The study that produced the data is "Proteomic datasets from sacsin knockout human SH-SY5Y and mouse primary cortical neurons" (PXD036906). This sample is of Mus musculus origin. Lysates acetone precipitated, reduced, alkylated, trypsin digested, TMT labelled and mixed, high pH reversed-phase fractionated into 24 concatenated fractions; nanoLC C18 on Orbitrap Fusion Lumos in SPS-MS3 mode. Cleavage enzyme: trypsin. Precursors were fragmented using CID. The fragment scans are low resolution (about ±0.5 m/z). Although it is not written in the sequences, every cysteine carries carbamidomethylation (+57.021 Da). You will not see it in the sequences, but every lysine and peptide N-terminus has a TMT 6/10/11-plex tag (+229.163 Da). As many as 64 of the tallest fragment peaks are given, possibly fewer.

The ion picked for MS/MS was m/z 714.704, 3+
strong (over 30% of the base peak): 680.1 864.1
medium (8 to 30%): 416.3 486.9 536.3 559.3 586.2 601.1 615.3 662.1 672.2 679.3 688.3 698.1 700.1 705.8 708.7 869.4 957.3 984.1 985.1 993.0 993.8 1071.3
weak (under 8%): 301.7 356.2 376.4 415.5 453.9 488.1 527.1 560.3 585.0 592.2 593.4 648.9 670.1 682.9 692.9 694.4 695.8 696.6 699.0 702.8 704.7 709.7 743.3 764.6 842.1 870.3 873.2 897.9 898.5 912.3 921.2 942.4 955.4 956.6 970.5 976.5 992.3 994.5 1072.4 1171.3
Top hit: ADAQTPEEVGPSEASLRR - fairly high, 90%
Modified residues: only the fixed ones
Elemental formula: C86[13C]4H149N26[15N]O33
Calculated monoisotopic mass: 2141.0916 Da
Intensity explained: 32%
Bonds covered: 6 of 17
Protein: Vacuolar ATPase assembly protein VMA22 (Vma22, Q8VE99)
Protein positions: 86-103
Taxon: Mus musculus
Fragment annotation: {"864.1": "y16²⁺", "536.3": "y10²⁺", "708.7": "p-H2O³⁺", "698.1": "b5-H2O", "1071.3": "b8 or y10", "601.1": "y11²⁺", "416.3": "b2", "486.9": "y9²⁺", "586.2": "b9²⁺", "688.3": "a5", "615.3": "b4", "942.4": "b7", "699.0": "b5-H2O+i", "921.2": "y17²⁺"}